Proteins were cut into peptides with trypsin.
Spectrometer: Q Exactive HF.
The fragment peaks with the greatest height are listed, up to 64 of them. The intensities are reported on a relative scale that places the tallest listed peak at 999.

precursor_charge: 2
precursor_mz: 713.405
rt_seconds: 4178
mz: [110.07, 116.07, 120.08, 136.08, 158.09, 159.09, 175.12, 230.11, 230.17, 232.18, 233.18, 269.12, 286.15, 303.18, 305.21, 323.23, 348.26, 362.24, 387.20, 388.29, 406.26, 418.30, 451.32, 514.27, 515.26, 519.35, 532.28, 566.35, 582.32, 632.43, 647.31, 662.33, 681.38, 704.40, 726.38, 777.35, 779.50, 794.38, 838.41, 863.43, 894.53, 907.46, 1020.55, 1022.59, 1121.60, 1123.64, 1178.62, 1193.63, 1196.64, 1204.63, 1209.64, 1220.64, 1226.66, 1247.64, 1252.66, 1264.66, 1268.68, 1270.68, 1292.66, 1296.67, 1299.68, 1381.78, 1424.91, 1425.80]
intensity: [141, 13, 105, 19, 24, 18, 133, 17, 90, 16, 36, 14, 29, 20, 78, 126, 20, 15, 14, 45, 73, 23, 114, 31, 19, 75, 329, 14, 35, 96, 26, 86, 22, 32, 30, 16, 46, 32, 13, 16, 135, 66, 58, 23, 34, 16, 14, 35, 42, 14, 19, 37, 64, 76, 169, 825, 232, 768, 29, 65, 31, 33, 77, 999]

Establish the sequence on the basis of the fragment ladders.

Precursor: m/z 713.405; charge: 2+; neutral mass: 1424.795 Da.

Here is the y series, read from the C-terminus and starting from water plus a proton (19.018):
y1 175.12: +156.10 = R
y2 303.18: +128.06 = Q
y4 532.28: +229.10 = possibly Q + T (order not shown)
y5 647.31: +115.03 = D
y6 794.38: +147.07 = F
y7 907.46: +113.08 = L/I
y8 1020.55: +113.09 = L/I
Delta (MH+ - last y): 405.25 = T with the terminal +304.21

b ions in order from the N-terminus, measured from a proton (1.007):
b1 406.26: +405.25 = T with the terminal +304.21
b2 519.35: +113.09 = L/I
b3 632.43: +113.08 = L/I
b4 779.50: +147.07 = F
b5 894.53: +115.03 = D
b7 1123.64: +229.11 = possibly Q + T (order not shown)
From the final b ion to the whole peptide (MH+ minus water): 284.15 = possibly Q + R (order not shown)

Result: [TMTpro]-TLLFD<gap 229.11>QR, incomplete where a mass is shown. L stands for leucine or isoleucine, which have the same mass.

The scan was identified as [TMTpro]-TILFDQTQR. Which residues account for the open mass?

229.11 Da is QT, whose residues add up to 229.106.
Total: 1424.795 Da calculated, 1424.795 Da from the precursor.

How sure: 99%
Labelled peaks: 1425.80 precursor; 532.28 y4; 894.53 b5; 175.12 y1; 120.08 imm F; 632.43 b3; 305.21 intact tag; 519.35 b2; 406.26 b1; 907.46 y7; 1020.55 y8; 779.50 b4; 704.40 precursor-H2O^2; 794.38 y6; 514.27 y4-H2O; 286.15 y2-NH3; 647.31 y5; 158.09 y1-NH3; 303.18 y2; 515.26 y4-NH3; 1123.64 b7; 777.35 y6-NH3; 387.20 y3-NH3